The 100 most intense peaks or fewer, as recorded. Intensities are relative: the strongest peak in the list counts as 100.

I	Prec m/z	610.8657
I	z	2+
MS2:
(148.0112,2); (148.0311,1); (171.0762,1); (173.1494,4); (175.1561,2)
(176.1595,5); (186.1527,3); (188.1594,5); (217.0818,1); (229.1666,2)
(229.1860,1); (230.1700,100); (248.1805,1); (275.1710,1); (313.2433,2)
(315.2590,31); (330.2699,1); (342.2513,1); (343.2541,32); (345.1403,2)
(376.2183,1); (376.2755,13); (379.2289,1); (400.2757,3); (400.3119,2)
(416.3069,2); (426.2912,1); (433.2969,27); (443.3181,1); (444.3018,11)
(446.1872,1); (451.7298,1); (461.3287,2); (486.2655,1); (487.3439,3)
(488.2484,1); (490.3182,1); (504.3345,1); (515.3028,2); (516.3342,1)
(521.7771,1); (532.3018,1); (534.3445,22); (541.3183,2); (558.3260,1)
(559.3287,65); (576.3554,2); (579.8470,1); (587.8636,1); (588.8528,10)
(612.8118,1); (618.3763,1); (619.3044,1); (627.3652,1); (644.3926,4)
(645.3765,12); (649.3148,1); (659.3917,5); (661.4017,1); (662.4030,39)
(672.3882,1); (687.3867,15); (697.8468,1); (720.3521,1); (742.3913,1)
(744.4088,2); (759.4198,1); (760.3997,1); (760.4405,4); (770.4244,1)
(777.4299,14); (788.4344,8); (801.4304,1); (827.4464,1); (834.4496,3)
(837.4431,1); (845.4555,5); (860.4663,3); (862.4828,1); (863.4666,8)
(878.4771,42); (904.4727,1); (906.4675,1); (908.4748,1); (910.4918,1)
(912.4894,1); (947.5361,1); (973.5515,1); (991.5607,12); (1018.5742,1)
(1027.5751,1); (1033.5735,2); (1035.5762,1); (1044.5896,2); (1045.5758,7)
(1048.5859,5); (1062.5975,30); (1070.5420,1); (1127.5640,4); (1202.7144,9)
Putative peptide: [+229.1629]-ITDQTGK[+229.1629] (prob. 99%)
Modified residues: a TMT 6/10/11-plex tag on the N-terminus and a TMT 6/10/11-plex tag on K7; Monoisotopic mass: 1219.7178 Da; Precursor error: -0.8 ppm; Intensity explained: 73%; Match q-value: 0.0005; Neutral mass: 1219.717 Da; Order taken from the database: none
Fragment assignments: int TD = 217.0818, whole tag = 230.1700, a1 = 315.2590, b1 = 343.2541, int TDQ = 345.1403, y1 = 376.2755, a2 = 416.3069, b2-H2O = 426.2912, y2 = 433.2969, b2 = 444.3018, int TDQT = 446.1872, y3-H2O = 516.3342, y3 = 534.3445, b3-H2O = 541.3183, b3 = 559.3287, y4-H2O = 644.3926, y4-NH3 = 645.3765, a4 = 659.3917, y4 = 662.4030, b4 = 687.3867, y5-H2O = 759.4198, y5-NH3 = 760.3997, a5 = 760.4405, b5-H2O = 770.4244, y5 = 777.4299, b5 = 788.4344, b6-H2O = 827.4464, b6 = 845.4555, y6-H2O = 860.4663, y6 = 878.4771

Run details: Protease for the digest: trypsin. The instrument in this experiment was Orbitrap Fusion Lumos.